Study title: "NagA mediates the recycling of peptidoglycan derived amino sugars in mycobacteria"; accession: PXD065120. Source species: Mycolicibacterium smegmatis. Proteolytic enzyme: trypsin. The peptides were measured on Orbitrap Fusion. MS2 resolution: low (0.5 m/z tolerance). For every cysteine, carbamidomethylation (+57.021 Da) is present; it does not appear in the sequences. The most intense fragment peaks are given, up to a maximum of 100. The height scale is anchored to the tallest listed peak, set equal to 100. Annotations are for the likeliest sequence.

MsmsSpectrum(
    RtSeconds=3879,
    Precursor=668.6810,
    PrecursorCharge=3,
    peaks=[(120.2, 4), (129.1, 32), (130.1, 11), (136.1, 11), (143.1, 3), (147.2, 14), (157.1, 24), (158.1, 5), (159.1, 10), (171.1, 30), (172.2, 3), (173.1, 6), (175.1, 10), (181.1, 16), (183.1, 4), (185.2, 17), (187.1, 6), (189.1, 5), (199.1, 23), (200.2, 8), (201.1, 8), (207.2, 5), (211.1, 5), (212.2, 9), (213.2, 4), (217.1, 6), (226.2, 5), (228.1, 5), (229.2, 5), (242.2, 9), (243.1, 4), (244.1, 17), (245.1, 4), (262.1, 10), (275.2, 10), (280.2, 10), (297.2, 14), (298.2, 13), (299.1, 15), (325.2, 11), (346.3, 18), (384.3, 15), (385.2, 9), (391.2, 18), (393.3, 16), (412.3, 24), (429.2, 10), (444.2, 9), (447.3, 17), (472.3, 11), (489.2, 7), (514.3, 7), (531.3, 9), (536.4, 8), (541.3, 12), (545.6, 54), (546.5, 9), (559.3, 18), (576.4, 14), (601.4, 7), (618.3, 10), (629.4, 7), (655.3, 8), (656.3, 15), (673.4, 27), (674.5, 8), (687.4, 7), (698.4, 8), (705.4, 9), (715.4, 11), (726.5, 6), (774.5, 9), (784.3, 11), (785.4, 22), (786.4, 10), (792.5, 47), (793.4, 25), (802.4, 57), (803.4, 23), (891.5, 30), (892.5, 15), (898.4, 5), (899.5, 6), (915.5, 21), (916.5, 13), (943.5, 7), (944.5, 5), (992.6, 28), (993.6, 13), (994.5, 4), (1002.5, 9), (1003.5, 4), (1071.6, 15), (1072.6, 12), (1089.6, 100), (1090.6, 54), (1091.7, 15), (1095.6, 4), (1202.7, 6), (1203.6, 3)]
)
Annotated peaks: 147.2 = y1+; 275.2 = y2+; 346.3 = y3+; 447.3 = y4+; 576.4 = y5+; 705.4 = y6+; 792.5 = y7+; 891.5 = y8+; 992.6 = y9+; 1089.6 = y10+; 545.6 = y10++; 1202.7 = y11+; 185.2 = b2+; 242.2 = b3+; 299.1 = b4+; 412.3 = b5+; 559.3 = b6+; 673.4 = b7+; 802.4 = b8+; 915.5 = b9+; 129.1 = y1-H2O+; 687.4 = y6-H2O+; 536.4 = y10-H2O++; 541.3 = b6-H2O+; 655.3 = b7-H2O+; 656.3 = b7-NH3+; 898.4 = b9-NH3+; 1095.6 = b11-H2O+; 157.1 = a2+; 384.3 = a5+; 531.3 = a6+; 774.5 = y7-H2O+ or a8+; 120.2 = imm F; 674.5 = b7+ isotope; 793.4 = y7+ isotope; 803.4 = b8+ isotope; 892.5 = y8+ isotope; 916.5 = b9+ isotope; 993.6 = y9+ isotope; 1090.6 = y10+ isotope; 1203.6 = y11+ isotope
Possible peptides:
  SPGGIFNELPTVSEETAKK | 98%
Theoretical neutral mass: 2003.0211 Da | Precursor mass error: +0.0 ppm | Matched intensity: 60% | Bonds covered: 17 of 18 | Measured neutral mass: 2003.021 Da | Order not shown by the fragments: S1-P2